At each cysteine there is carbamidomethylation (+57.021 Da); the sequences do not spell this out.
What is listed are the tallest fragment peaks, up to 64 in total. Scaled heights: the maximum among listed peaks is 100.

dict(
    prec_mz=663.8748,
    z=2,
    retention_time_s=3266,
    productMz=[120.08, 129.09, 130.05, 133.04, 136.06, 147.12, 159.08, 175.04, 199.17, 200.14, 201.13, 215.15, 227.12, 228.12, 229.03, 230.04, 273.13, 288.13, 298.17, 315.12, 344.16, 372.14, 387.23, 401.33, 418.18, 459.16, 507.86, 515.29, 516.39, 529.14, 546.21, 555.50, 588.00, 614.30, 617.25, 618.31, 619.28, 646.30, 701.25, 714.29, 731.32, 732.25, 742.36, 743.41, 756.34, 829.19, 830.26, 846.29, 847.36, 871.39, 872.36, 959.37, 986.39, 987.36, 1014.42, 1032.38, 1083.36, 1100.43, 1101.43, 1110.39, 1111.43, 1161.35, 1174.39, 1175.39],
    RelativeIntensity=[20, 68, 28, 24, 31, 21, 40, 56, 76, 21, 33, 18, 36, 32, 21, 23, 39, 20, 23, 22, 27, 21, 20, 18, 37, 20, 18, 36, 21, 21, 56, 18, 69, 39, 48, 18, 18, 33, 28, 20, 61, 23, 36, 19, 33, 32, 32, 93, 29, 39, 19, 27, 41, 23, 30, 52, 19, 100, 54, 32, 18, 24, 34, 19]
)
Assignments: [(175.04, "y1"), (288.13, "y2"), (387.23, "y3"), (515.29, "y4"), (614.30, "y5"), (742.36, "y6"), (372.14, "y6(2+)"), (871.39, "y7"), (986.39, "y8"), (1100.43, "y9"), (227.12, "b2"), (1083.36, "y9-NH3"), (199.17, "a2"), (743.41, "y6 iso1"), (872.36, "y7 iso1"), (987.36, "y8 iso1"), (1101.43, "y9 iso1")]
Sequences that fit:
  LLNDEQVQVLR | 99%
Modifications: none | Elemental formula: C57H99N17O19 | Error: +3.6 ppm | Share of listed intensity explained: 31% | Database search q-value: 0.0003 | Protein: Uncharacterized protein (A0A913X9U8) | Position in protein: 144-154 | Measured neutral mass: 1325.735 Da | Residues the ladder does not order: none

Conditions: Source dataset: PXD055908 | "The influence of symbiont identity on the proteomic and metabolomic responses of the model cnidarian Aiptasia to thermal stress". Sample origin: Exaiptasia diaphana. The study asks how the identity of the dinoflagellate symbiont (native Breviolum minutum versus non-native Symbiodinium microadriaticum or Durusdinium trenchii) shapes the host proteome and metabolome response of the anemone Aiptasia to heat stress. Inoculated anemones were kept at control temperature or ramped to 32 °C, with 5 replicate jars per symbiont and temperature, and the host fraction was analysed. Conditions of this sample: material: host tissue fraction (symbionts removed). The digest was prepared with trypsin. Instrument = Orbitrap Fusion Lumos; fragmentation = HCD. Fragment masses are of low resolution, good to about 0.5 m/z.